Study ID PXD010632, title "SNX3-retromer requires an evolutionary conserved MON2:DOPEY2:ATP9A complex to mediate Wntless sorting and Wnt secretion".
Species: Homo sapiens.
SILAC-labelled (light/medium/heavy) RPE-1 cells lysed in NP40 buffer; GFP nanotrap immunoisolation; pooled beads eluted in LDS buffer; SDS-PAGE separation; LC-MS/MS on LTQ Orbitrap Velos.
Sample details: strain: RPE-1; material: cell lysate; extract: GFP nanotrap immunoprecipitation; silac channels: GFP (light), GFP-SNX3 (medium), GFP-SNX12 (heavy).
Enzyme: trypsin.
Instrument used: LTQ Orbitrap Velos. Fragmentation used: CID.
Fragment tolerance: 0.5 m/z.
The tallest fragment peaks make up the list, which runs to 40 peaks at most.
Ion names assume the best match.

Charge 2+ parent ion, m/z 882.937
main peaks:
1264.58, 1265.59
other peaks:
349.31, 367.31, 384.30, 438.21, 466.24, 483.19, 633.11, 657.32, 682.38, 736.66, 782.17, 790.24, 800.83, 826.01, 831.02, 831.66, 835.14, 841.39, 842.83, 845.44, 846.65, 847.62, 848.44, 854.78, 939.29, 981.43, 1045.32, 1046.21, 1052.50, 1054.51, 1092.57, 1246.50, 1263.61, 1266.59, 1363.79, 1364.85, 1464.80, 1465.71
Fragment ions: 682.38: y5+, 939.29: y7+, 1054.51: y8+, 1264.58: y10+, 633.11: y10++, 1363.79: y11+, 826.01: y14++, 1246.50: y10-H2O+, 384.30: b4-H2O+, 483.19: b5-H2O+, 1265.59: y10+ 13C, 1364.85: y11+ 13C
Best match: NGETVPIDEQFDK[+8.0142]EK[+8.0142] 0.90
Modified residues: a heavy SILAC label on K13 and a heavy SILAC label on K15; Calculated monoisotopic mass: 1763.8549 Da; Share of listed intensity explained: 59%; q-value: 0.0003; Precursor neutral mass: 1763.859 Da